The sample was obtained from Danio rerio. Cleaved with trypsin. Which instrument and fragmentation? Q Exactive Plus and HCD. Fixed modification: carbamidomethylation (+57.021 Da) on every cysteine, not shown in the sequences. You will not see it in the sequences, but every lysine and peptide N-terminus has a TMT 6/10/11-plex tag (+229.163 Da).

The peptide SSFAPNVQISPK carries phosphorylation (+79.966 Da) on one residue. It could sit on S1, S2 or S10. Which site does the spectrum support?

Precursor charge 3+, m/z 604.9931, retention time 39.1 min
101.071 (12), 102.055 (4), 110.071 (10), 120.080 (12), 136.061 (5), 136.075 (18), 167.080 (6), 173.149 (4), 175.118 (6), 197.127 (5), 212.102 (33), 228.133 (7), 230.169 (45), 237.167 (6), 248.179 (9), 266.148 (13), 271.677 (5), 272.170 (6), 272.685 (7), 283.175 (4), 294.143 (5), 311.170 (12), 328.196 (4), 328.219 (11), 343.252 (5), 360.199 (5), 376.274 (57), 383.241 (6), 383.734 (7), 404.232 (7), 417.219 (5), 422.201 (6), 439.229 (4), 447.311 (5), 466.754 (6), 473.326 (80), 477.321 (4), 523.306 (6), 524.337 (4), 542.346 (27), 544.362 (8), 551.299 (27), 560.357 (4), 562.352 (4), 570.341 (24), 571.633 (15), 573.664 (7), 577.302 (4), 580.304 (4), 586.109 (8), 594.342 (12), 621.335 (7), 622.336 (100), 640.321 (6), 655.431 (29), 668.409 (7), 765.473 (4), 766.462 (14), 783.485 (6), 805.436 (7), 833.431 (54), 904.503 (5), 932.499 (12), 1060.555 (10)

Modification site S10, peptide SSFAPNVQIS(ph)PK. On the basis of b3 at 551.299, b4 at 622.336 and b6 at 833.431, the site that fits is S10, not S2. The evidence from b3 at 551.299, b4 at 622.336 and b6 at 833.431 fits S10 and not S1.

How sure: 0.99
Peak identities:
b4: 622.34
y2: 473.33
y1: 376.27
b6: 833.43
cleaved tag: 230.17
internal-PN: 212.10
y4-H3PO4: 655.43
b3: 551.30
y3-H3PO4: 542.35
b7: 932.50
a4: 594.34
imm Q: 101.07
imm F: 120.08
internal-PNV: 311.17
y4-H3PO4^2: 328.22
b8: 1060.56
b2: 404.23
internal-VQ: 228.13
a6: 805.44
y3: 640.32
y2^2: 237.17
a3: 523.31
y5-H3PO4: 783.49
a7: 904.50
y3-H3PO4^2: 271.68
internal-PNVQ: 439.23